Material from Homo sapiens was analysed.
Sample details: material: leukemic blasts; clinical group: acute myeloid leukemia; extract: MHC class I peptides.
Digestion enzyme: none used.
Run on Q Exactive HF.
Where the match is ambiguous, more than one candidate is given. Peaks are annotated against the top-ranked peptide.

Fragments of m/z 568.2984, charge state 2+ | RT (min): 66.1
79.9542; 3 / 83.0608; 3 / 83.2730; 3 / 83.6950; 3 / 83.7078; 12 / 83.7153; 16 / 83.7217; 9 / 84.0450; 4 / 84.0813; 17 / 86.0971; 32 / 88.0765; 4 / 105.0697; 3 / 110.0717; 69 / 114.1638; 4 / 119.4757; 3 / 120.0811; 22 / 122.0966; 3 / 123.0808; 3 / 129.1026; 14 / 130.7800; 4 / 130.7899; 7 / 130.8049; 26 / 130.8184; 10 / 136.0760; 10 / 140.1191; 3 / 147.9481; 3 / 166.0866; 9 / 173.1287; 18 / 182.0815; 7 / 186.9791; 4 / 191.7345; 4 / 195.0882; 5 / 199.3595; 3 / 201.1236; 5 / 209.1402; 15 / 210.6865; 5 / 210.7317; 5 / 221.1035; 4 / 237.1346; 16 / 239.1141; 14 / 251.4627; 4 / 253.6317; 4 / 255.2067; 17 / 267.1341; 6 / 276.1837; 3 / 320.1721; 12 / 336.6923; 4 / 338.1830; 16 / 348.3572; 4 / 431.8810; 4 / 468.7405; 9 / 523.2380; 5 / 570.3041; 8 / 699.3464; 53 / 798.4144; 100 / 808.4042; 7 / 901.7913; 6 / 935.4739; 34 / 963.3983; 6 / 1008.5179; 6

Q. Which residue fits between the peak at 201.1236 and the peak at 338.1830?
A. Gap: 137.0594 | Match: histidine (H) | Residue mass: 137.0589

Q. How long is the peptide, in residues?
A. 9 amino acid residues.

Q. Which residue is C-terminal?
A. F = phenylalanine.

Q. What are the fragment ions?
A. 166.0866 [y1+ +F], 267.1341 [y2+ +T], 570.3041 [y4+ +RF], 699.3464 [y5+ +E], 798.4144 [y6+ +V], 935.4739 [y7+ +H], 201.1236 [b2+ +VT], 338.1830 [b3+ +H], 320.1721 [b3-H2O+], 173.1287 [a2+], 209.1402 [internal HV-CO], 221.1035 [internal TH-H2O], 237.1346 [internal HV], 239.1141 [internal TH], 84.0450 [immonium E-H2O], 110.0717 [immonium H], 120.0811 [immonium F]

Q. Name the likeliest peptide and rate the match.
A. VTHVERFTF, confident, 99%